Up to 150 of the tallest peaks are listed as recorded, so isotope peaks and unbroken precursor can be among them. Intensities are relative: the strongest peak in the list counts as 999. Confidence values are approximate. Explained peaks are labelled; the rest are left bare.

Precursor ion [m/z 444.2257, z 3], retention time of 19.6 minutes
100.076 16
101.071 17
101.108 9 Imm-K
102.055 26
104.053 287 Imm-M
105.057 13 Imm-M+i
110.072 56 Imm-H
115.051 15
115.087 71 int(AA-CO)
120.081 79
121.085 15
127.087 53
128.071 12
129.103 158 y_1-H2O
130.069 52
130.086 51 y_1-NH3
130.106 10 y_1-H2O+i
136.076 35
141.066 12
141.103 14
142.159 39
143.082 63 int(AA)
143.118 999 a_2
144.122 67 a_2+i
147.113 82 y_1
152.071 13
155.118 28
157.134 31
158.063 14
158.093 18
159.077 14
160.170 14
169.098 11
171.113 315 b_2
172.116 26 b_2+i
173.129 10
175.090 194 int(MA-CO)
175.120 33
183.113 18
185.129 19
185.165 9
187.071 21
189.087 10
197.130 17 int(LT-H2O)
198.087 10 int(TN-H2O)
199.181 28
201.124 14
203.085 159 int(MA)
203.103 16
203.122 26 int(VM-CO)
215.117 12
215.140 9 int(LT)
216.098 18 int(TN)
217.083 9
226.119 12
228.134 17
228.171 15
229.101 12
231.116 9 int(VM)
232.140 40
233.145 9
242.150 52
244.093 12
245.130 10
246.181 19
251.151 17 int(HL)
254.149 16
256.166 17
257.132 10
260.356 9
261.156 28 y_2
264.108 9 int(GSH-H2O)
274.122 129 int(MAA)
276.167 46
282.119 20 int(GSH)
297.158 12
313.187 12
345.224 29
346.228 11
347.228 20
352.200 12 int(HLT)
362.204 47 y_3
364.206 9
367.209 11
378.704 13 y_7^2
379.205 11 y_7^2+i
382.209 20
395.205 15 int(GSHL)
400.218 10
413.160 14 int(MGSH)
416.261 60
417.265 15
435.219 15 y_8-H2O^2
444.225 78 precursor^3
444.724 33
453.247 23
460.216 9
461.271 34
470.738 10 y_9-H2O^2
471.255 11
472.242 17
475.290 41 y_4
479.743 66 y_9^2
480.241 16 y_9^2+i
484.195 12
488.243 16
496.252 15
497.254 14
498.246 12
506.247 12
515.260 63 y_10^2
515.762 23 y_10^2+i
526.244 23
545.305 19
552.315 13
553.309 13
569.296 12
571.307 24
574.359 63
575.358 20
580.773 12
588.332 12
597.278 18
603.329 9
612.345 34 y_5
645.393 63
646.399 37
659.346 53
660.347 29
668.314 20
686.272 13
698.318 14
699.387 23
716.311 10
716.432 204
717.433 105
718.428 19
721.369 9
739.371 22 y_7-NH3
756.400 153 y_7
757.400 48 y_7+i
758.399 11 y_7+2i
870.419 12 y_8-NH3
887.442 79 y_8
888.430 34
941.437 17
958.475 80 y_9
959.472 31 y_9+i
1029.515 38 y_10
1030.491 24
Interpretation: AVMAAMGSHLTNK
Estimated probability: 0.99
Precursor error: +1.5 ppm
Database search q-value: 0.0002
Source protein: Serine hydroxymethyltransferase (glyA, B0MCR5)
Observed mass: 1329.655 Da
Residues the ladder does not order: A1-V2, G7-S8

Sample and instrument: The study's record names Anaerostipes caccae and Pseudoramibacter alactolyticus. Experimental condition: material: cells; time: mid-exponential phase. The peptides result from digestion with trypsin. Fragment spectra were generated by HCD and measured on Q Exactive.